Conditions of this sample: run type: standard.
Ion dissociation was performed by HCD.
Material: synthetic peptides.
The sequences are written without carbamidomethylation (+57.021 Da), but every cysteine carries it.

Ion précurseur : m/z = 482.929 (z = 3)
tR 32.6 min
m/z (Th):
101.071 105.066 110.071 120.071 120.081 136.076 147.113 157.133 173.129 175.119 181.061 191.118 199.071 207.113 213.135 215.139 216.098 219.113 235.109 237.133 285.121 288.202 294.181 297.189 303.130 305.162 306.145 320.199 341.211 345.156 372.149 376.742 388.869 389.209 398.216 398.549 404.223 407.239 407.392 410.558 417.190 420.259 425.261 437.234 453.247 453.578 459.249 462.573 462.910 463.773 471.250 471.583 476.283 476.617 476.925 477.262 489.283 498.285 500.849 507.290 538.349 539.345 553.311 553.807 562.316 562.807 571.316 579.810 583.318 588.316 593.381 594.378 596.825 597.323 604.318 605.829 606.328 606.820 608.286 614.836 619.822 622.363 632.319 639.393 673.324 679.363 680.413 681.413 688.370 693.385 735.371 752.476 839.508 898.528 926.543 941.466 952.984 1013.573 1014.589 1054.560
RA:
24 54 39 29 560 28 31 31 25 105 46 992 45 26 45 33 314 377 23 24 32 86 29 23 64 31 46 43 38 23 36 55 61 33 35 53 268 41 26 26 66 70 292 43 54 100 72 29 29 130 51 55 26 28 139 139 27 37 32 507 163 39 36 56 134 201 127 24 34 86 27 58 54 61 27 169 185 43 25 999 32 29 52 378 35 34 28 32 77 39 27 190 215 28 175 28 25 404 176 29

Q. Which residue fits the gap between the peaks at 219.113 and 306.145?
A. For a gap of 87.032, the match is serine (S), with residue mass 87.032.

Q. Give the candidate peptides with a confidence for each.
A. AFSQSSSLTIHIR
Confidence: near certain
Also possible: -

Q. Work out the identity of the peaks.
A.
614.836 y11++
191.118 a2
120.081 F immonium
507.290 y9++
1013.573 y9
639.393 y5
219.113 b2
216.098 internal SQ
425.261 y3
839.508 y7
562.807 y10-NH3++
752.476 y6
606.328 y11-NH3++
926.543 y8
605.829 y11-H2O++
538.349 y4
476.925 parent-H2O+++
477.262 parent-H2O+++ isotope
562.316 y10-H2O++
463.773 y8++
571.316 y10++
175.119 y1
288.202 y2
688.370 y12++
459.249 y12+++
420.259 y7++
303.130 internal SQS
376.742 y6++
306.145 b3
213.135 y3++
320.199 y5++
110.071 H immonium
498.285 y9-H2O++
679.363 y12-H2O++
215.139 internal LT
285.121 internal SQS-H2O
622.363 y5-NH3
207.113 internal FS-CO
101.071 Q immonium
235.109 internal FS